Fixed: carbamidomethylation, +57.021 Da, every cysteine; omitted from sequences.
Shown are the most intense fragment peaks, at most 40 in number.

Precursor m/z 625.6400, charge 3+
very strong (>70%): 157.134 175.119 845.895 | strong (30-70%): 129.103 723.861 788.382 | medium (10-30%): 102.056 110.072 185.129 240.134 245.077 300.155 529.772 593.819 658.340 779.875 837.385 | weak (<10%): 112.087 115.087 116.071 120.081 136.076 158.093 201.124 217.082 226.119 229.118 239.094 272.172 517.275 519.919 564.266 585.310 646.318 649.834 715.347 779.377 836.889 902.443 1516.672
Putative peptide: ALDEMEKQQREQVDR
Est. probability: 99%
Chemical formula: C75H127N25O29S
Explained intensity: 79%
Backbone bonds with an ion: 10 of 14
Source protein: Paraspeckle component 1 (PSPC1, Q8WXF1)
Measured neutral mass: 1873.898 Da
Annotation:
* 102.056 = E immonium
* 112.087 = R-NH3 immonium
* 157.134 = a2
* 158.093 = y1-NH3
* 175.119 = y1
* 185.129 = b2
* 201.124 = internal LD-CO
* 217.082 = internal DE-CO
* 229.118 = internal LD
* 245.077 = internal DE
* 300.155 = b3
* 517.275 = y4
* 529.772 = y8(2+)
* 564.266 = y13(3+)
* 585.310 = y9-NH3(2+)
* 593.819 = y9(2+)
* 646.318 = y5
* 658.340 = y10(2+)
* 715.347 = y11-NH3(2+)
* 723.861 = y11(2+)
* 779.377 = y12-H2O(2+)
* 779.875 = y12-NH3(2+)
* 788.382 = y12(2+)
* 836.889 = y13-H2O(2+)
* 837.385 = y13-NH3(2+)
* 845.895 = y13(2+)
* 902.443 = y14(2+)

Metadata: Sample source (organism): Homo sapiens. Experimental condition: material: peripheral blood mononuclear cells; treatment: inflammatory stimulation plus dexamethasone; extract: nuclear proteins; method: Q Exactive LC-MS/MS. The enzyme used for digestion was trypsin. Peptide fragmentation: HCD.